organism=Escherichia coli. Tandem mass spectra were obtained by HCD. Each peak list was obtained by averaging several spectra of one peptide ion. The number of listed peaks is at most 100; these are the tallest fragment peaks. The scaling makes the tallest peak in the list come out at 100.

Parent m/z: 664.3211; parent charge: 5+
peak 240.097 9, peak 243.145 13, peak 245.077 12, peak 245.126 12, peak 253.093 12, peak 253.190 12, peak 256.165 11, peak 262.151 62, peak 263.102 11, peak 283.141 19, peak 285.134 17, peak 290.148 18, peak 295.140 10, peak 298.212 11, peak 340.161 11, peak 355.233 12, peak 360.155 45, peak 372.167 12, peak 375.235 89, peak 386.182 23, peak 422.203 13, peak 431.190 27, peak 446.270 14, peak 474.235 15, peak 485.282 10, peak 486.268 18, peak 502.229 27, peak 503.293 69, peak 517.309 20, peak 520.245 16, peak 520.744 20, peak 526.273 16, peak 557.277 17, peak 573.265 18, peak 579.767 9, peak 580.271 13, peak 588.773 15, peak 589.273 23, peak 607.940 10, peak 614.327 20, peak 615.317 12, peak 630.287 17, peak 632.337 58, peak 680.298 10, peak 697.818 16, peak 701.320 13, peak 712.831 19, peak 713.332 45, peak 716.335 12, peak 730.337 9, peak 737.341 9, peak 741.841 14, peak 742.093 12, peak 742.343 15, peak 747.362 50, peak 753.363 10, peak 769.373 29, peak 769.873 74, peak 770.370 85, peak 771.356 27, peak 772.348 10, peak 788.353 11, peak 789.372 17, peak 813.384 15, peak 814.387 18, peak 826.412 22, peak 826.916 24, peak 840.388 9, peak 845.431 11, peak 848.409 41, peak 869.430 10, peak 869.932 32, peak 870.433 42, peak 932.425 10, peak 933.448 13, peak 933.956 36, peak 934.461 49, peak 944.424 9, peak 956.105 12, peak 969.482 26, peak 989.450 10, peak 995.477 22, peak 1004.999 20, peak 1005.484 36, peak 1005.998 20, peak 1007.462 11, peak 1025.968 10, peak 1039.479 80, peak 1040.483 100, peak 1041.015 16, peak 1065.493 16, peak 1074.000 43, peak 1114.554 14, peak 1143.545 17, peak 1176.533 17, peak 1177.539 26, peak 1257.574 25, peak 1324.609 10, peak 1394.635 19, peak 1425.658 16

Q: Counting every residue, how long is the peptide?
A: A total of 29 residues.

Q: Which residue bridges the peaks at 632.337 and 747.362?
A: The gap comes to 115.025. The residue that fits is aspartate (D), residue mass 115.027.

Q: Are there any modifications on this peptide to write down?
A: No reportable modification.

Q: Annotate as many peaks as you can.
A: 262.151: y2 +SR; 375.235: y3 +L; 503.293: y4 +Q; 632.337: y5 +E; 747.362: y6 +D; 848.409: y7 +T; 995.477: y8 +F; 1257.574: y10 +DF; 1394.635: y11 +H; 697.818: y11 2+; 1074.000: y18 2+; 716.335: y18 3+; 932.425: y23 3+; 956.105: y24 3+ +A; 1007.462: y26 3+ +GP; 1040.483: y27 3+ +V; 298.212: b3 +VVV; 355.233: b4 +G; 245.126: y2-NH3; 485.282: y4-H2O; 486.268: y4-NH3; 243.145: y4-H2O 2+; 614.327: y5-H2O; 730.337: y6-NH3; 1065.493: y18-NH3 2+; 1177.539: y20-NH3 2+; 256.165: internal VVG; 283.141: internal PAN; 340.161: internal GPAN; 372.167: internal FSH; 680.298: internal PANYFS

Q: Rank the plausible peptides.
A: VVVGPANYFSHPGSFNHLHDFFTDEQLSR
Match probability: 99%

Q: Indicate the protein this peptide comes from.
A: Hydroxycarboxylate dehydrogenase A (hcxA, P45579), residues 8 to 36.

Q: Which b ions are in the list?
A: b3 and b4.

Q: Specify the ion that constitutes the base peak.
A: m/z 1040.483: y27 3+, the last 27 residues (VGPANYFSHPGSFNHLHDFFTDEQLSR), charge 3+.

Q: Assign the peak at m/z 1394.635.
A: The ion y11 gives the peak at m/z 1394.635; it corresponds to the last 11 residues (HDFFTDEQLSR), charge 1+.